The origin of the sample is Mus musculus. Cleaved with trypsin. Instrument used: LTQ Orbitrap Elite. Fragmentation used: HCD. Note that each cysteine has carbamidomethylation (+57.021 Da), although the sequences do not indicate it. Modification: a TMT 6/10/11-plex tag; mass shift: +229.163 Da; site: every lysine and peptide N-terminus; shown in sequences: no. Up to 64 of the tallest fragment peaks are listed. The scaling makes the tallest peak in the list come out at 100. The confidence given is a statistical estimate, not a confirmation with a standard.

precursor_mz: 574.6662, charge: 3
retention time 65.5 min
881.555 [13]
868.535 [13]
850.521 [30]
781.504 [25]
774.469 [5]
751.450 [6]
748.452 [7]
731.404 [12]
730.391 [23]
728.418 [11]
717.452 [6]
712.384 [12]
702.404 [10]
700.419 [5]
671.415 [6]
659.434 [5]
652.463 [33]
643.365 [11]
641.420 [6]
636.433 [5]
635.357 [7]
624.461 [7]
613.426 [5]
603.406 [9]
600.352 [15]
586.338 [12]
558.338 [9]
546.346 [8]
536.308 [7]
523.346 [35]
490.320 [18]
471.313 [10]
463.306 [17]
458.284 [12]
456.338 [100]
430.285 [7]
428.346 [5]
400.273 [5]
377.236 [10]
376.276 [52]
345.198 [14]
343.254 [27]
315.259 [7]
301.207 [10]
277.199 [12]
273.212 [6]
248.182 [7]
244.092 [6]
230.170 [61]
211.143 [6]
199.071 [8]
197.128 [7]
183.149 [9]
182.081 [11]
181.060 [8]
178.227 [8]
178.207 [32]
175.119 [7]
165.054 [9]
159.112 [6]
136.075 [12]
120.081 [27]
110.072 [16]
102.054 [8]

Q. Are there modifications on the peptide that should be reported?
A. None.

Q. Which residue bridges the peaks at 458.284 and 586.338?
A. Spacing 128.054 -> glutamine (Q), residue mass 128.059.

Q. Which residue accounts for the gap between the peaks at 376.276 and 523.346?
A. Gap 147.070: phenylalanine (F), residue mass 147.068.

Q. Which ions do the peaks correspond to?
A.
- 376.276: y(1) +K
- 523.346: y(2) +F
- 636.433: y(3) +I
- 751.450: y(4) +D
- 345.198: b(1) +D
- 458.284: b(2) +I
- 586.338: b(3) +Q
- 643.365: b(4) +G
- 730.391: b(5) +S
- 712.384: b(5)-H2O
- 430.285: a(2)
- 558.338: a(3)
- 702.404: a(5)
- 120.081: imm. F
- 230.170: whole tag

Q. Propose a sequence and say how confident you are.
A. DIQGSLQDIFK (0.99)

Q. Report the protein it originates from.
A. Cadherin-13 (Cdh13, Q9WTR5), residues 116 to 126; number of other genes with the same peptide: 2.

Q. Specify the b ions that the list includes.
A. b1, b2, b3, b4 and b5.

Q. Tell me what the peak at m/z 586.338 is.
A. The ion b(3) gives the peak at m/z 586.338; it corresponds to the first 3 residues (DIQ), charge 1+.